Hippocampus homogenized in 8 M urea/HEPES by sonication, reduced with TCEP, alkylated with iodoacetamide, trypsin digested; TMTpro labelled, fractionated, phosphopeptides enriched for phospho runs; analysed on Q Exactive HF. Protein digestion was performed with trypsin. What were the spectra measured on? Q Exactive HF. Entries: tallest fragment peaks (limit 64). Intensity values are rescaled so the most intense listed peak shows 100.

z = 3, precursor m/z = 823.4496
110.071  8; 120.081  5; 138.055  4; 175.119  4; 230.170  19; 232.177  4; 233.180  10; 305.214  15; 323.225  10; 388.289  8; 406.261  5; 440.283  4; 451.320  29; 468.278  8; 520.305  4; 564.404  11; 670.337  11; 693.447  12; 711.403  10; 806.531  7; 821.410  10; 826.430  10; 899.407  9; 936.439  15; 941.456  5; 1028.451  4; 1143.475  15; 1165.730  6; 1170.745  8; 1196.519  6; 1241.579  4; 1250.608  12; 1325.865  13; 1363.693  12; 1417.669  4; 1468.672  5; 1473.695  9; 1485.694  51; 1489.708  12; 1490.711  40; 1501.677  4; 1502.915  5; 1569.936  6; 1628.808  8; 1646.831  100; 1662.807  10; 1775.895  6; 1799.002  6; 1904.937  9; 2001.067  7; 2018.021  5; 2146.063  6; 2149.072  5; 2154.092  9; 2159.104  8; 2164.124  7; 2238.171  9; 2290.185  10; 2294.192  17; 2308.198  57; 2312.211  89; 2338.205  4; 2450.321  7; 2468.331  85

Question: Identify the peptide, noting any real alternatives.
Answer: [TMTpro]-YSDNDEDSK[TMTpro]IELK[TMTpro] (99%)

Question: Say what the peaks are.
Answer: whole tag at 305.214 | a1+ at 440.283 | y1+ at 451.320 | b1+ at 468.278 | y2+ at 564.404 | b3+ at 670.337 | y3+ at 693.447 | y4+ at 806.531 | b5+ at 899.407 | b6+ at 1028.451 | b7+ at 1143.475 | y6+ at 1325.865 | y8+ at 1569.936 | b9+ at 1662.807 | b10+ at 1775.895 | y10+ at 1799.002 | b11+ at 1904.937 | y12+ at 2001.067 | b12+ at 2018.021 | parent+ at 2468.331

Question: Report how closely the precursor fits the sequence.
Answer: Compared with the calculated m/z (823.4494), the error amounts to +0.2 ppm.